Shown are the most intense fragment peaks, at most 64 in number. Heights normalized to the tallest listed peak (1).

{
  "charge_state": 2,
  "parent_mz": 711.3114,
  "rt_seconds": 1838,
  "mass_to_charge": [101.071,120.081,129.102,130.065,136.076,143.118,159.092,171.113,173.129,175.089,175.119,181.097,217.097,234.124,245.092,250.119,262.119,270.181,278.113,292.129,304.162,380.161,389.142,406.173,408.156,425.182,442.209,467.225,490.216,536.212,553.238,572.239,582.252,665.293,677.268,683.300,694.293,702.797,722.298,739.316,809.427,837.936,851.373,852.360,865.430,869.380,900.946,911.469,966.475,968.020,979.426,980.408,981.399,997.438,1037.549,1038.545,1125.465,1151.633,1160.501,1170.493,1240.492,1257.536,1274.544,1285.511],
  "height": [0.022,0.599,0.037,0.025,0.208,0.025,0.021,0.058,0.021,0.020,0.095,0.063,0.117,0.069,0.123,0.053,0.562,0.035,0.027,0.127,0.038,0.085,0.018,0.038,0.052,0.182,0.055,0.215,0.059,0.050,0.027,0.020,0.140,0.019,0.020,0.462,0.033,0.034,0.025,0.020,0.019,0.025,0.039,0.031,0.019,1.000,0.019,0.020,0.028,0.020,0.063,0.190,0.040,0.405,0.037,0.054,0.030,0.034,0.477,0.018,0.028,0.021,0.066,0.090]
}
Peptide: FNYQWTDYER
Est. probability: 0.99
PTMs: none
Intensity explained: 83%
Cleavages seen: 9 of 9
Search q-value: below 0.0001
Observed mass: 1420.608 Da
Order not fixed by the main ion series: none
Peak assignments:
Q immonium 101.071
F immonium 120.081
Y immonium 136.076
W immonium 159.092
y1 175.119
a2 234.124
b2-NH3 245.092
internal NY-CO 250.119
b2 262.119
internal NY 278.113
internal YQ 292.129
y2 304.162
internal NYQ 406.173
b3-NH3 408.156
b3 425.182
y3 467.225
y7-H2O(2+) 490.216
b4-NH3 536.212
b4 553.238
y8-NH3(2+) 572.239
y4 582.252
y5-H2O 665.293
y5 683.300
precursor-NH3(2+) 702.797
b5-NH3 722.298
b5 739.316
y6-H2O 851.373
y6-NH3 852.360
y6 869.380
y7-H2O 979.426
y7-NH3 980.408
y7 997.438
y8 1160.501
y9 1274.544

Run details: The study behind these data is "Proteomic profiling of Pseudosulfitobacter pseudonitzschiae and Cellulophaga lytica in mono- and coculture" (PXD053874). Species in the dataset: Cellulophaga lytica and Pseudosulfitobacter pseudonitzschiae. Proteolysis was carried out with trypsin. MS2 spectra: HCD, acquired on Orbitrap Exploris 480.